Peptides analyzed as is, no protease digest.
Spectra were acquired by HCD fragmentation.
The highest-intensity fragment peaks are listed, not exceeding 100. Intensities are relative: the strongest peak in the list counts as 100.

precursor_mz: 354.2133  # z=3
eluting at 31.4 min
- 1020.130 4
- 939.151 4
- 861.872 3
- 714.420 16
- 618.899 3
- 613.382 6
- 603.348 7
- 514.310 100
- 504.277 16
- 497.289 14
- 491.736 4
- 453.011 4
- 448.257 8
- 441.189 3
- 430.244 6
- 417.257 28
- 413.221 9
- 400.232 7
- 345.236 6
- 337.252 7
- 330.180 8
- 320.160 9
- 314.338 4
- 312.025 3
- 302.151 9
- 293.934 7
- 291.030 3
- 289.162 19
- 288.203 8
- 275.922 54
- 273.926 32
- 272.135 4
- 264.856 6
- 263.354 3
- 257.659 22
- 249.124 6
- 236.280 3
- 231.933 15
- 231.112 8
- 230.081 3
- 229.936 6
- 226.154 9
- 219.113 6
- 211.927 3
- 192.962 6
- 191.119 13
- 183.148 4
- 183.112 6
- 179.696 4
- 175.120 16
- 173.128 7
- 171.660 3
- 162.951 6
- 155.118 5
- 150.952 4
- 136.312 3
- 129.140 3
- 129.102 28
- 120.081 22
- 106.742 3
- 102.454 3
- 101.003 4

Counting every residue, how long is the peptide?
Residues: 9.

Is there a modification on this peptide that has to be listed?
No reportable modification.

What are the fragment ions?
y4+ (514.310) | y3+ (417.257) | y4++ (257.659) | immonium F (120.081) | y2+ (289.162) | y6+ (714.420) | y1+ (175.120) | y4-NH3+ (497.289) | AF-CO internal (191.119) | AFT-H2O internal (302.151) | AFT internal (320.160) | PK internal (226.154) | FT-H2O internal (231.112) | b3-NH3+ (330.180) | b4+ (448.257) | y3-NH3+ (400.232) | b4-H2O+ (430.244) | FT internal (249.124) | y5+ (613.382) | b2-NH3+ (183.112) | AF internal (219.113) | y2-NH3+ (272.135)

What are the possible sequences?
KAFTVPKNR
Assignment confidence: firm, 99%

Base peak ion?
The ion y4+ accounts for m/z 514.310: the last 4 residues (PKNR), charge 1+.

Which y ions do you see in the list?
y1, y2, y3, y4, y5 and y6.

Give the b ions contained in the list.
b4.

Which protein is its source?
Transcriptional activator Myb (MYB, P10242), residues 587 to 595.